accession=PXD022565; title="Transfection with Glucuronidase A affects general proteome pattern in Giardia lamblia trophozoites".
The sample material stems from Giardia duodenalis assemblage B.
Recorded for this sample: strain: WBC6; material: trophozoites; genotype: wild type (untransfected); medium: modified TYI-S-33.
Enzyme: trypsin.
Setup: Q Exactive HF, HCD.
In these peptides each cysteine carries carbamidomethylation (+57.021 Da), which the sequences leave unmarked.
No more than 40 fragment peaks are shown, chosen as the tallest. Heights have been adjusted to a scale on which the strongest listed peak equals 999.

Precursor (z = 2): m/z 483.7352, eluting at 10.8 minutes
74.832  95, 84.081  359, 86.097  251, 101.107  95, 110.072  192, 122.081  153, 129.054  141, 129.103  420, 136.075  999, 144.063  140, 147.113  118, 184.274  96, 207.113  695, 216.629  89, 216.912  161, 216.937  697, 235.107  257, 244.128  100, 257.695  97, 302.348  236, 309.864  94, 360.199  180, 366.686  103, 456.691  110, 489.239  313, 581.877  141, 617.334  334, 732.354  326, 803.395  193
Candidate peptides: {"YADKENAR": 0.99}
Calculated monoisotopic mass: 965.4567 Da; Intensity explained: 55%; Bond coverage: 5 of 7; Source protein: Alpha-11 giardin (QR46_2509, A0A132NUX2); Observed mass: 965.456 Da; Order not shown by the fragments: N6-R8
Assigned peaks:
84.08,Imm-K-17
101.11,Imm-K
136.08,Imm-Y
207.11,a2
235.11,b2
244.13,internal DK
360.20,y3
366.69,y6(2+)
489.24,y4
617.33,y5
732.35,y6
803.40,y7